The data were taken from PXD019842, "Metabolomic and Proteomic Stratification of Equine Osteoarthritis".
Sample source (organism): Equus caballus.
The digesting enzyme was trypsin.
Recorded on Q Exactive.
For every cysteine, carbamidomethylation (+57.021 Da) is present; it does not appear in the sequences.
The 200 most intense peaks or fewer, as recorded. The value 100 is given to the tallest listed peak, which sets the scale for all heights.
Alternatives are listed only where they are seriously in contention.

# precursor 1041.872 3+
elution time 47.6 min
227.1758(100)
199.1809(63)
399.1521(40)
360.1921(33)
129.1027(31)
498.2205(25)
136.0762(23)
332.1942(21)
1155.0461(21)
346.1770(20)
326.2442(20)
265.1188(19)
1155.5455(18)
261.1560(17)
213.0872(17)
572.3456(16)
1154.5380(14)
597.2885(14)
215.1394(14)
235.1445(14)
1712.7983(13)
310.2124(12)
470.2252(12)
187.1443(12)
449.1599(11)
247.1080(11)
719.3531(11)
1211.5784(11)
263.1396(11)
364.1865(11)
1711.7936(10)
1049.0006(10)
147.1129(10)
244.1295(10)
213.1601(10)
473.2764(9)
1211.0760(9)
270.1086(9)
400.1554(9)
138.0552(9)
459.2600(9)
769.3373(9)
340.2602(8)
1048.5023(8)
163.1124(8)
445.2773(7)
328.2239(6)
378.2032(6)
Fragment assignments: 147.11: y1; 261.16: y2; 332.19: y3; 445.28: y4; 719.35: y6; 1711.79: y15; 1048.50: y19(2+); 1154.54: y21(2+); 1211.08: y22(2+); 227.18: b2; 326.24: b3; 129.10: y1-H2O; 244.13: y2-NH3; 572.35: b5-H2O; 199.18: a2; 187.14: internal TI-CO; 213.09: internal PD; 213.16: internal LV; 215.14: internal TI; 235.14: internal VY-CO; 247.11: internal YT-H2O; 263.14: internal VY; 265.12: internal YT; 270.11: internal PDG; 310.21: internal TIL-H2O; 328.22: internal TIL; 346.18: internal VYT-H2O; 360.19: internal YTI-H2O; 364.19: internal VYT; 378.20: internal YTI; 399.15: internal PDGE; 498.22: internal PDGEV; 597.29: internal PDGEVV; 136.08: immonium Y; 400.16: internal PDGE M+1; 1049.00: y19(2+) M+1; 1155.05: y21(2+) M+1; 1155.55: y21(2+) M+2; 1211.58: y22(2+) M+1; 1712.80: y15 M+1
Hits:
  LLVYTILPDGEVVGDSAKYEIENCLANK (90%)
PTMs: only the fixed ones | Elemental formula: C139H223N33O46S | Theoretical neutral mass: 3122.5846 Da | Intensity explained: 91% | Cleavages seen: 11 of 27 | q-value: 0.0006 | Protein: Alpha-2-macroglobulin (A2M, F6RI47) | Residues: 540-567 | Organism: Equus caballus | Residues the ladder does not order: Y4-I6, P8-D9, G10-V13, G14-E22, N23-C24